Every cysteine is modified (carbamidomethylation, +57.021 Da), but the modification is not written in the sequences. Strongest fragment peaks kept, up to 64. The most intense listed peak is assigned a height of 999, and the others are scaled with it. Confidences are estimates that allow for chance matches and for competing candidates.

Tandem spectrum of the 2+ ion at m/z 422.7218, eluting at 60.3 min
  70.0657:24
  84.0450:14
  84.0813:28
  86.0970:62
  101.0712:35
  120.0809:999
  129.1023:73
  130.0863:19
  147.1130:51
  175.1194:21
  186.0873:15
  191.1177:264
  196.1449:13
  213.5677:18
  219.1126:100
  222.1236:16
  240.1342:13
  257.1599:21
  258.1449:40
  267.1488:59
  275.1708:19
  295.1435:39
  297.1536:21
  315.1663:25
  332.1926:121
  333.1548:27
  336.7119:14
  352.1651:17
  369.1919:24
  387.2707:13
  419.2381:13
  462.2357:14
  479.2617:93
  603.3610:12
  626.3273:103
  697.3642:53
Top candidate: FAFFGQK
Match confidence: firm
Molecular formula: C43H57N9O9 | Monoisotopic mass: 843.4279 Da | Cleavages seen: 6 of 6 | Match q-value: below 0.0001 | Species: Dreissena polymorpha | Residues whose order the peaks leave open: none
Identified fragments:
147.1130  y1
275.1708  y2
332.1926  y3
479.2617  y4
240.1342  y4^2+
626.3273  y5
697.3642  y6
219.1126  b2
129.1023  y1-H2O
130.0863  y1-NH3
257.1599  y2-H2O
258.1449  y2-NH3
315.1663  y3-NH3
462.2357  y4-NH3
191.1177  a2
186.0873  internal-GQ
267.1488  internal-FF-CO
295.1435  internal-FF
333.1548  internal-FGQ
352.1651  internal-FFG
84.0450  Imm-Q-NH3
84.0813  Imm-K-NH3
101.0712  Imm-Q
120.0809  Imm-F

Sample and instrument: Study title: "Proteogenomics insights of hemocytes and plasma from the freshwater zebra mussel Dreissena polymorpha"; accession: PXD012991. Species sampled: Dreissena polymorpha. Proteolysis: trypsin. Instrument of acquisition: Q Exactive.